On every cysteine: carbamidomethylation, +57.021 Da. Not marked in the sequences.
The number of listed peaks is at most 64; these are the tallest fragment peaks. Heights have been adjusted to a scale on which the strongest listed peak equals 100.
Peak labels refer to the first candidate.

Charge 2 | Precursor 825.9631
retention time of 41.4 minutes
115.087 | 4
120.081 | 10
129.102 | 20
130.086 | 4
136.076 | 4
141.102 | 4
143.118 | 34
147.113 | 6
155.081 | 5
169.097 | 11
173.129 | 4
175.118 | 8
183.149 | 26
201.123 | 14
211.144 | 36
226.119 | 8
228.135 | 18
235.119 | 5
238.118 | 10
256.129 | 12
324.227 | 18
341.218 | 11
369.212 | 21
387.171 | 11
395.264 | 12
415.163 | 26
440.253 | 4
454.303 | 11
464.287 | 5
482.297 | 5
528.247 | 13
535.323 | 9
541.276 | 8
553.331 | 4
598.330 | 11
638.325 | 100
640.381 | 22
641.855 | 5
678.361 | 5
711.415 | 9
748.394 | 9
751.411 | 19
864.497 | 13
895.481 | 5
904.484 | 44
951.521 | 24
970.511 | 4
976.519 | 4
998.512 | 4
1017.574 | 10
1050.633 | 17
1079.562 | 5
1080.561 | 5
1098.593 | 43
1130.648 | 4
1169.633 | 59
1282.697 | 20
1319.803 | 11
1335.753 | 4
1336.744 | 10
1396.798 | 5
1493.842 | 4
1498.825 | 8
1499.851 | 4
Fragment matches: y5+ (638.325) | y10+ (1169.633) | y9+ (1098.593) | int PL (211.144) | int PL-CO (183.149) | y8+ (951.521) | b4+ (369.212) | y1-H2O+ (129.102) | y11+ (1282.697) | y6+ (751.411) | int PLI (324.227) | a3+ (228.135) | int SL (201.123) | y7+ (864.497) | b3+ (256.129) | int PLIA (395.264) | a5+ (454.303) | a4+ (341.218) | b3-H2O+ (238.118) | imm. F (120.081) | b6-H2O+ (535.323) | y4+ (541.276) | y1+ (147.113) | b5-H2O+ (464.287) | b5+ (482.297) | int PH (235.119) | y11++ (641.855) | int SL-CO (173.129) | b6+ (553.331) | y1-NH3+ (130.086)
Peptide call: GTPLIAFSLLPHEQK (almost certain, 99%)
Modified residues: none
Molecular formula: C77H123N19O21
Theoretical neutral mass: 1649.9141 Da
Precursor mass error: -1.5 ppm
Bonds covered: 10 of 14
Protein: Pre-rRNA-processing protein TSR1 homolog (TSR1, Q2NL82)
Protein positions: 576-590
Species: Homo sapiens
Neutral mass: 1649.912 Da

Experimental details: The sample under study is from Homo sapiens. Fragmentation method: HCD.